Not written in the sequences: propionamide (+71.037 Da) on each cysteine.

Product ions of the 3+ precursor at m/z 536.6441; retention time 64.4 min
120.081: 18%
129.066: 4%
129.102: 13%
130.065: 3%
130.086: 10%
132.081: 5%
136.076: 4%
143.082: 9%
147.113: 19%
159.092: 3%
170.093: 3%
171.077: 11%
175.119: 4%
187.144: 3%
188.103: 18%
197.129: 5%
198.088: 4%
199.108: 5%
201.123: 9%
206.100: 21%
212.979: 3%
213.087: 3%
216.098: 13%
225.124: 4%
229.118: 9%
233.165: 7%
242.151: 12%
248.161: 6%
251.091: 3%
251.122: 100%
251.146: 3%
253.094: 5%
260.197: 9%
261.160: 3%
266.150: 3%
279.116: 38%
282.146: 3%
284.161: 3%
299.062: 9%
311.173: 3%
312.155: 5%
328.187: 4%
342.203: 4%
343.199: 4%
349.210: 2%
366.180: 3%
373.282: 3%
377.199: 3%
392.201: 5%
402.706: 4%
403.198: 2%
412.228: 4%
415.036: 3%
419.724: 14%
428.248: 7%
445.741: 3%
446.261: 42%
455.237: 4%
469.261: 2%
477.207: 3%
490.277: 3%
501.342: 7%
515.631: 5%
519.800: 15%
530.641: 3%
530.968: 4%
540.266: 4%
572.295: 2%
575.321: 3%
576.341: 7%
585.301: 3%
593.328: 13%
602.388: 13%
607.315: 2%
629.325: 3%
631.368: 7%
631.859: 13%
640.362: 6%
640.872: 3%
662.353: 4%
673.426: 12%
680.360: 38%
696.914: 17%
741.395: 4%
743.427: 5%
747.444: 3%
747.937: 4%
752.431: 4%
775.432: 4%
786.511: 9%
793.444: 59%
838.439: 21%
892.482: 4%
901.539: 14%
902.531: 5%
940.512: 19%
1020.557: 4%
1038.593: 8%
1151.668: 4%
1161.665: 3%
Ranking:
- NTLQLHDLATGALLK, very strong, 99%
Calculated monoisotopic mass: 1606.9043 Da
Explained intensity: 29%
Bonds covered: 12 of 14
Measured neutral mass: 1606.910 Da
Annotated peaks: 147.11: y_1, 188.10: a_2, 696.91: y_13(2+), 519.80: y_10(2+), 901.54: y_9, 631.86: y_12-NH3(2+), 129.10: y_1-H2O, 602.39: y_6, 216.10: b_2, 673.43: y_7, 242.15: internal-GAL, 130.09: y_1-NH3, 260.20: y_2, 786.51: y_8, 1038.59: y_10, 501.34: y_5, 631.37: y_12-H2O(2+), 576.34: y_11(2+), 312.16: b_3-NH3, 402.71: b_7-H2O(2+), 343.20: internal-TLQ, 530.97: precursor-NH3(3+), 198.09: b_2-H2O, 1151.67: y_11, 187.14: y_3(2+), 373.28: y_3, 311.17: b_3-H2O, 366.18: internal-LHD, 747.44: y_14(2+), 530.64: precursor-H2O(3+), 403.20: b_7-NH3(2+)
Likely interfering peptide: MFLSFPTTK (2+), giving 248.16: y_2, 279.12: b_2, 349.21: y_3, 392.20: b_3, 446.26: y_4, 593.33: y_5, 680.36: y_6, 793.44: y_7, 940.51: y_8

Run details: The analysed material came from Bos taurus. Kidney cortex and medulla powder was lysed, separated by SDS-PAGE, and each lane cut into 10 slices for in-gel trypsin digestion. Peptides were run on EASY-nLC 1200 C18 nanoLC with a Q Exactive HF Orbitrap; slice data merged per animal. The sample: strain: German Holstein; material: kidney cortex and medulla; medium: total mixed ration, 15% crude protein. The proteins had been digested by trypsin. The experiment used Q Exactive HF as its mass spectrometer.